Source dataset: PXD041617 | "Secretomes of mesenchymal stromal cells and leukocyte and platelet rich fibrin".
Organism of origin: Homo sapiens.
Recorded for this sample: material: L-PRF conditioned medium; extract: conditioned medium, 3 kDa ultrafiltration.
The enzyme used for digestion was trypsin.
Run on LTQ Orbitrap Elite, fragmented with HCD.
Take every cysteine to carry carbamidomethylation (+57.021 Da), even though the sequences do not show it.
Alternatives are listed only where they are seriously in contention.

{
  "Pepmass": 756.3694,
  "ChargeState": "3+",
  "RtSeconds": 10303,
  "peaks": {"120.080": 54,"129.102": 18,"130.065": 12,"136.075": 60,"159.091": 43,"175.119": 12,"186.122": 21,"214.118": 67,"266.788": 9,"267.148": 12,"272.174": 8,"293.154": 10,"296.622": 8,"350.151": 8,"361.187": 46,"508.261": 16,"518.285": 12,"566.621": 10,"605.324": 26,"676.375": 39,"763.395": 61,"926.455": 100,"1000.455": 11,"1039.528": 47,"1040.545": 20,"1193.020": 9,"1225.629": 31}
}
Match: (carb)-AVFFAGNEYWIYSASTLER
Confidence: 0.85
Close rivals: n/a
Calculated monoisotopic mass: 2266.0695 Da
Mass error: +7.4 ppm
Cleavages seen: 11 of 18
Protein: 72 kDa type IV collagenase (MMP2, P08253)
Taxon: Homo sapiens
Residues the ladder does not order: A1-V2, A5-Y9, T16-E18
Fragment annotation: 926.455 is y8+, 214.118 is b2+, 763.395 is y7+, 136.075 is imm. Y, 120.080 is imm. F, 1039.528 is y9+, 361.187 is b3+, 159.091 is imm. W, 676.375 is y6+, 1225.629 is y10+, 605.324 is y5+, 186.122 is a2+, 508.261 is b4+, 175.119 is y1+, 518.285 is y4+, 350.151 is int. YW